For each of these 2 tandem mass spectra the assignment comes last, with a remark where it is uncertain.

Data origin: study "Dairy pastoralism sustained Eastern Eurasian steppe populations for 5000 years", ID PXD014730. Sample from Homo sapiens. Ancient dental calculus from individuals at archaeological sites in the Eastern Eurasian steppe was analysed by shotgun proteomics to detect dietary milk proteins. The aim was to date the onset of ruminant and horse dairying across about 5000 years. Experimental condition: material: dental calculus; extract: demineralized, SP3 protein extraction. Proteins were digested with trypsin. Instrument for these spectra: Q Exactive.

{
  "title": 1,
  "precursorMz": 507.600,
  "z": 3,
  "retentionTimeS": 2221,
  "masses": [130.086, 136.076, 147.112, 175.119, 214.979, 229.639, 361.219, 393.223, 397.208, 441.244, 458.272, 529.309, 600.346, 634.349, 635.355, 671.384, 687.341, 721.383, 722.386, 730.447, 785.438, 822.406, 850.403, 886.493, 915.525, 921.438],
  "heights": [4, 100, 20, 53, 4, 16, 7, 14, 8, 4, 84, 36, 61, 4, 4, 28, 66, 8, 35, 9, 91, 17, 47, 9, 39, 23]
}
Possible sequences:
1. Q(deam)Q(deam)HLRAGGAAASVPR, 50%
2. QQ(deam)HLRAGGAAASVPR with an M+1 precursor, 20%
3. Q(deam)QHLRAGGAAASVPR with an M+1 precursor, 5%
Deamidation and a 13C precursor both add about 1 Da.
Assignments, assuming the first: 175.12 y1 | 229.64 y4++ | 441.24 y4-NH3 | 458.27 y4 | 529.31 y5 | 600.35 y6 | 671.38 y7

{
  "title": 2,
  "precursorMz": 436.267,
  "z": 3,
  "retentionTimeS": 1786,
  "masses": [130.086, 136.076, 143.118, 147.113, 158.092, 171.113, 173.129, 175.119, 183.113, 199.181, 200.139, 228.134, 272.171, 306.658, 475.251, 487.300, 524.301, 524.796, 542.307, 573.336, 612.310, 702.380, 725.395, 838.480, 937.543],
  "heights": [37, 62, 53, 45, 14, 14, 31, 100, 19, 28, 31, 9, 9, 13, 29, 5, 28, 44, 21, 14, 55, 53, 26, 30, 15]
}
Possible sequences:
1. LKQVLLHQQ(deam)AK, 50%
2. LKQVLLHQ(deam)QAK, 45%
The peaks do not settle the modification site.
Assignments, assuming the first: 130.09 y1-NH3 | 147.11 y1 | 200.14 y2-H2O | 306.66 y5++ | 475.25 y4 | 524.80 y9-NH3++ | 612.31 y5 | 725.40 y6 | 838.48 y7 | 937.54 y8